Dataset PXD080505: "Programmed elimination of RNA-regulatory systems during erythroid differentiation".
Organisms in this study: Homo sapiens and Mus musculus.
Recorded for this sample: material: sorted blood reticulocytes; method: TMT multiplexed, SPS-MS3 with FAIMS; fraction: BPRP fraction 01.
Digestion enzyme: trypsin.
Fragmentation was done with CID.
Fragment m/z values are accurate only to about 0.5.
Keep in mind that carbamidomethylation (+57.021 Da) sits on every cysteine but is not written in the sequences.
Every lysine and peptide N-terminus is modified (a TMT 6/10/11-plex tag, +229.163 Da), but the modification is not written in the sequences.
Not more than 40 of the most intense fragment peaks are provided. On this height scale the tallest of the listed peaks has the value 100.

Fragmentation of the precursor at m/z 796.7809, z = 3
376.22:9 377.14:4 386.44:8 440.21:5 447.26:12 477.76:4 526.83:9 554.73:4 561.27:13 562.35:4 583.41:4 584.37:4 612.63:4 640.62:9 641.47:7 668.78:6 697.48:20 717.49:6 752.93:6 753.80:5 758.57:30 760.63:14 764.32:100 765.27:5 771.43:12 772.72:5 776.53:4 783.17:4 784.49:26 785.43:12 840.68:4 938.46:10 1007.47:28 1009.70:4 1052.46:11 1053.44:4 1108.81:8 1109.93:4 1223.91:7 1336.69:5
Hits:
* LQLLSPQVDINS(+79.97)PINAK	99%
Mods: phosphorylation on S12; Chemical formula: C98[13C]8H181N24[15N]2O33P; Matched intensity: 78%; Bond coverage: 12 of 16; Residues the ladder does not order: L1-L3, P6-Q7, P13-I14
Fragment assignments: 764.32 = parent-H3PO4+++, 1007.47 = b16++, 784.49 = b5, 697.48 = b4, 760.63 = b12-H3PO4++, 561.27 = y3, 771.43 = y5, 785.43 = b5 M+1, 447.26 = y2, 1052.46 = y7, 938.46 = y6, 376.22 = y1, 640.62 = y9++, 526.83 = y7++, 386.44 = y5++, 1108.81 = b8, 668.78 = b10++, 1336.69 = b10, 562.35 = y3 M+1, 554.73 = b8++, 583.41 = y8++, 1009.70 = b7, 584.37 = b3, 477.76 = y7-H3PO4++, 1053.44 = y7 M+1, 1109.93 = b8 M+1